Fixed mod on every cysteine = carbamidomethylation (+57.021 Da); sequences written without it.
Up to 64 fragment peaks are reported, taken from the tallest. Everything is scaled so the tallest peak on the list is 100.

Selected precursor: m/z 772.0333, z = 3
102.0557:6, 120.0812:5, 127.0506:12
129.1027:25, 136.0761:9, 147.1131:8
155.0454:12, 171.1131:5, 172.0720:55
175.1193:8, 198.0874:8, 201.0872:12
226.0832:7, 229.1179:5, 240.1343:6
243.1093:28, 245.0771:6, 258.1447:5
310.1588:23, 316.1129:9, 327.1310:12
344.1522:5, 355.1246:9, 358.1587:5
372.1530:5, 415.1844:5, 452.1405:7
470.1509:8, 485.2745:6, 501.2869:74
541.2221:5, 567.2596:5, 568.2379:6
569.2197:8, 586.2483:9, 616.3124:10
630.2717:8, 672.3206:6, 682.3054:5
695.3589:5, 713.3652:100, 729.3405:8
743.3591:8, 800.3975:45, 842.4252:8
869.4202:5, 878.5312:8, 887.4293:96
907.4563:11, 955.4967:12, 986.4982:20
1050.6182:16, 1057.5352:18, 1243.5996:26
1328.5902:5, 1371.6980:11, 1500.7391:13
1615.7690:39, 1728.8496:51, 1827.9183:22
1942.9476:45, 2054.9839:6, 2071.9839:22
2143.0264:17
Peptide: GNAEDVIDEKGEAVSSPDK(bio)K 90%
Molecular formula: C96H156N26O38S
Precursor error: -0.6 ppm
Matched intensity: 82%
Backbone bonds with an ion: 17 of 19
Precursor neutral mass: 2313.078 Da
Stretches of unproven order: G1-N2, G11-E12
Fragment matches: imm E at 102.0557, y1-H2O at 129.1027, y1 at 147.1131, b2-NH3 at 155.0454, int AV at 171.1131, b2 at 172.0720, int AE at 201.0872, b3-NH3 at 226.0832, int ID at 229.1179, int EK-H2O at 240.1343, b3 at 243.1093, int ED at 245.0771, int EK at 258.1447, int AED at 316.1129, b4-NH3 at 355.1246, int IDE at 358.1587, b4 at 372.1530, int AEDV at 415.1844, b5-NH3 at 470.1509, y2 at 501.2869, int PDK(bio) at 567.2596, b6-H2O at 568.2379, b6-NH3 at 569.2197, b6 at 586.2483, y3 at 616.3124, b7-NH3 at 682.3054, y4-H2O at 695.3589, y4 at 713.3652, y5 at 800.3975, y6-H2O at 869.4202, y6 at 887.4293, y7 at 986.4982, y8 at 1057.5352, y10 at 1243.5996, b13 at 1328.5902, y11 at 1371.6980, y12 at 1500.7391, y13 at 1615.7690, y14 at 1728.8496, y15 at 1827.9183, y16 at 1942.9476, y17 at 2071.9839, y18 at 2143.0264

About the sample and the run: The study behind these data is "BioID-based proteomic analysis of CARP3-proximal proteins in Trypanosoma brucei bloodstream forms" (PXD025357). The origin of the sample is Trypanosoma brucei. The sample: material: cells; time: bloodstream form. Enzyme used for proteolysis: trypsin. Acquisition was done on Q Exactive. These are deconvoluted peaks, so an ion of higher charge, the precursor included, can appear at its 1+ m/z.